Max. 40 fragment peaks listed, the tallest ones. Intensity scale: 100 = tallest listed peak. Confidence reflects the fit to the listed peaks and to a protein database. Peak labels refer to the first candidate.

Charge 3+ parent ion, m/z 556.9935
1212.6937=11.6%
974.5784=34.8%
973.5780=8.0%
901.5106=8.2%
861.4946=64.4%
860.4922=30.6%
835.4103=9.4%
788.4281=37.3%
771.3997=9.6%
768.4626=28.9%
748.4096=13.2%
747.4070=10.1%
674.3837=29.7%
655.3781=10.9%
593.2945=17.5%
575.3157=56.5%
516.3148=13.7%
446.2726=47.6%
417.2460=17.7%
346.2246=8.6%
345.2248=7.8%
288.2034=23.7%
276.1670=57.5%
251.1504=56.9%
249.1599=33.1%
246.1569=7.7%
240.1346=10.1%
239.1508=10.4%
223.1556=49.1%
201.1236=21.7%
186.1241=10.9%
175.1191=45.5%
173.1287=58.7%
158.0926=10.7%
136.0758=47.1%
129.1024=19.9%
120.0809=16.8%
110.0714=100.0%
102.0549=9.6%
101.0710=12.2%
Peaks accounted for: y1 +R (175.1191) | y2 +A (246.1569) | y3 +V (345.2248) | y4 +T (446.2726) | y5 +E (575.3157) | y6 +V (674.3837) | y7 +N (788.4281) | y8 +L (901.5106) | y11 +PTI (1212.6937) | b2 +SL (201.1236) | b6 (655.3781) | b7 +I (768.4626) | y1-NH3 (158.0926) | y7-NH3 (771.3997) | a2 (173.1287) | Imm-Q (101.0710) | Imm-E (102.0549)
Candidate peptides: {"SLQKPTILNVETVAR": 0.99}
Modifications: none | Molecular formula: C73H129N21O23 | Intensity explained: 38% | Backbone bonds with an ion: 11 of 14 | Measured neutral mass: 1667.959 Da | Order not shown by the fragments: S1-L2, Q3-K4, P5-T6

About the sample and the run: The protein sample was treated with trypsin for digestion. Tandem mass spectra were obtained by HCD.